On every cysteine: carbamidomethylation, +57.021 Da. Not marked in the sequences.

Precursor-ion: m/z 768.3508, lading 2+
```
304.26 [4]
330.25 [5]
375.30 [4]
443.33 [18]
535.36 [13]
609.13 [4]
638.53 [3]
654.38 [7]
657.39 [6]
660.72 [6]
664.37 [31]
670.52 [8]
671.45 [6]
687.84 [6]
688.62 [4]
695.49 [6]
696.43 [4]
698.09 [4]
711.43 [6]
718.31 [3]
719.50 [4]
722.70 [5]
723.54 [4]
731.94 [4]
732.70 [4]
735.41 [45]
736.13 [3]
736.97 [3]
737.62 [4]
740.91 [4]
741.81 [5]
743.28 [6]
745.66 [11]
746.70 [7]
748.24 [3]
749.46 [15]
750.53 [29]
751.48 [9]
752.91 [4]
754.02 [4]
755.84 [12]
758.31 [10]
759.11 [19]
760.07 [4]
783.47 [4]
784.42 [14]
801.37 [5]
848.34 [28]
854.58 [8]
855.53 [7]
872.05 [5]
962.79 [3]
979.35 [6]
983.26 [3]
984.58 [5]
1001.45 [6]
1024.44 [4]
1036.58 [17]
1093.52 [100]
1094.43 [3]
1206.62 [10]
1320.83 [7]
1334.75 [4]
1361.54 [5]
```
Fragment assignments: 304.26 -> y2, 330.25 -> b3, 375.30 -> y3, 443.33 -> b4, 535.36 -> y4, 664.37 -> y5, 670.52 -> b7-H2O, 711.43 -> y13²⁺, 718.31 -> y6-NH3, 735.41 -> y6, 783.47 -> b8-H2O, 784.42 -> b8-NH3, 801.37 -> b8, 848.34 -> y7, 854.58 -> b9-H2O, 984.58 -> b10-NH3, 1001.45 -> b10, 1036.58 -> y9, 1093.52 -> y10, 1094.43 -> y10 isotope, 1206.62 -> y11, 1320.83 -> y12, 1361.54 -> b13
Top candidate: NTNIGGMIAECAER (prob. 0.99)
Mass error: +0.2 ppm

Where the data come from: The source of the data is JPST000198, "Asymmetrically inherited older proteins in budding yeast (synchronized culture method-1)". organism=Saccharomyces cerevisiae. Recorded for this sample: material: mother cells; treatment: alpha-factor synchronization; time: one cell cycle after G1 release; fraction: fraction 5. Digestion enzyme: trypsin. Data were collected on LTQ Orbitrap. Fragment m/z values are accurate only to about 0.5.